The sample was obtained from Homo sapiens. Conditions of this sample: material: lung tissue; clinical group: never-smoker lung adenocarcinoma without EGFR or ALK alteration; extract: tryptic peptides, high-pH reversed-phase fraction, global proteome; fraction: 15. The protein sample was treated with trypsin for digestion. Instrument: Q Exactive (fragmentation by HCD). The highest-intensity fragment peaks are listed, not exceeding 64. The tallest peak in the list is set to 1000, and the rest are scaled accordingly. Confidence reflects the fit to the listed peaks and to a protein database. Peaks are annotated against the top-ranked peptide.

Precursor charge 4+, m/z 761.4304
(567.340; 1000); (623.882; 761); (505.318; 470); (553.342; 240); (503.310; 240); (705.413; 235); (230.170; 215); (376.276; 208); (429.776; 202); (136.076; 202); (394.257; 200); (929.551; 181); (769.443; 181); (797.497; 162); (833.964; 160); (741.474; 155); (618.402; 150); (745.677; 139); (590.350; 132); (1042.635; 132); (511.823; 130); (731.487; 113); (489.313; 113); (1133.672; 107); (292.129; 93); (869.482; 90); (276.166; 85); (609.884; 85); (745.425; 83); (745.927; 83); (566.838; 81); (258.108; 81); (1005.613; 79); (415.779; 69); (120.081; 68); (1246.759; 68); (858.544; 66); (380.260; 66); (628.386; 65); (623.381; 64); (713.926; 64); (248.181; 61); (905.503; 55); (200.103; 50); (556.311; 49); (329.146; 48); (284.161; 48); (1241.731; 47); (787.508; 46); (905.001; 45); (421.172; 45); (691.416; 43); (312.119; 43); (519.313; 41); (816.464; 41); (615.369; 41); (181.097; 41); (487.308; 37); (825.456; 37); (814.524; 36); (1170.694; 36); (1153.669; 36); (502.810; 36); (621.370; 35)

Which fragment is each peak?
376.276 → y1+
505.318 → y2+
618.402 → y3+
731.487 → y4+
787.508 → b3+
394.257 → b3++
858.544 → b4+
429.776 → b4++
1005.613 → b5+
503.310 → b5++
1133.672 → b6+
567.340 → b6++
1246.759 → b7+
623.882 → b7++
705.413 → b8++
769.443 → b9++
833.964 → b10++
869.482 → b11++
905.001 → b12++
487.308 → y2-H2O+
814.524 → y5-CH4SO+
929.551 → y6-CH4SO+
1042.635 → y7-CH4SO+
1170.694 → y8-CH4SO+
1241.731 → y9-CH4SO+
615.369 → b7-NH3++
825.456 → b10-NH3++
745.425 → prec-CH4SO++++
200.103 → internal-AQ
258.108 → internal-QE
292.129 → internal-YQ
329.146 → internal-QEA
421.172 → internal-YQE
120.081 → immonium F
136.076 → immonium Y
230.170 → tag ion
745.677 → prec-CH4SO++++ isotope
745.927 → prec-CH4SO++++ 2nd isotope
905.503 → b12++ isotope

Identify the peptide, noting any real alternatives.
(+229.16)-K(+229.16)AEAFQLYQEAAQLDM(+15.99)LLEK(+229.16), high

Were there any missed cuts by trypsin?
1; cleavage was missed after K1.

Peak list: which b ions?
b3, b4, b5, b6, b7, b8, b9, b10, b11 and b12.